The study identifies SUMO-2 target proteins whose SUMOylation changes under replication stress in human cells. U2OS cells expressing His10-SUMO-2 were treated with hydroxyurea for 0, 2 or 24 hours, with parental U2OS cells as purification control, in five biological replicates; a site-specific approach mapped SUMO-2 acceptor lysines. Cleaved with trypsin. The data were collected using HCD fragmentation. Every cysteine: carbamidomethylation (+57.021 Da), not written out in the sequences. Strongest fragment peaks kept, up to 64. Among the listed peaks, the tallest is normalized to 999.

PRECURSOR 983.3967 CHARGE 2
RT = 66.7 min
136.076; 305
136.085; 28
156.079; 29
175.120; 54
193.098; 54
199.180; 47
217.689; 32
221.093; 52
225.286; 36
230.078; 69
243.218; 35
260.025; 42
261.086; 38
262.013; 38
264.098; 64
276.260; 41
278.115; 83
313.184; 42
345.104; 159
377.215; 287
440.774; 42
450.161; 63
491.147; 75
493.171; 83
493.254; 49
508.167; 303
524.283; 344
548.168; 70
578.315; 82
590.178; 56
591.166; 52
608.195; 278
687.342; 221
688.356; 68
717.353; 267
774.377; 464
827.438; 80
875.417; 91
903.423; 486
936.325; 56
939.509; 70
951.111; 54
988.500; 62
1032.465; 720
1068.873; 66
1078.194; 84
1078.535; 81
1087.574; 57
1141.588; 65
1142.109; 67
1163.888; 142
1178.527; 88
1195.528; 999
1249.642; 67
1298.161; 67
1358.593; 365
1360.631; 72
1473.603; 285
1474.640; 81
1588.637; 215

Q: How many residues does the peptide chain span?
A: 15 amino acid residues.

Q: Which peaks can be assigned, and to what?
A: y1 +R at 175.120 | y3 +TT at 377.215 | y4 +F at 524.283 | y5 +Y at 687.342 | y6 +S at 774.377 | y7 +E at 903.423 | y8 +E at 1032.465 | y9 +Y at 1195.528 | y10 +Y at 1358.593 | y11 +D at 1473.603 | y12 +D at 1588.637 | b2 +(+43.01)-GY at 264.098 | b4 +ND at 493.171 | b5 +D at 608.195 | b5-18 at 590.178 | b5-17 at 591.166 | int(ND) at 230.078 | int(YN) at 278.115 | int(NDD) at 345.104 | int(YNDD) at 508.167 | imm. Y at 136.076

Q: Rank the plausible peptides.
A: (+43.01)-GYNDDYYEESYFTTR
Certainty: confident

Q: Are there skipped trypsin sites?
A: No missed sites.

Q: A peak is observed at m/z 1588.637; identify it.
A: m/z 1588.637, ion y12, the last 12 residues (DDYYEESYFTTR), charge 1+.

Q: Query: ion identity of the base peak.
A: m/z 1195.528 is assigned as y9, that is, the last 9 residues (YEESYFTTR), charge 1+.

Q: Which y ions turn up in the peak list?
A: y1, y3, y4, y5, y6, y7, y8, y9, y10, y11 and y12.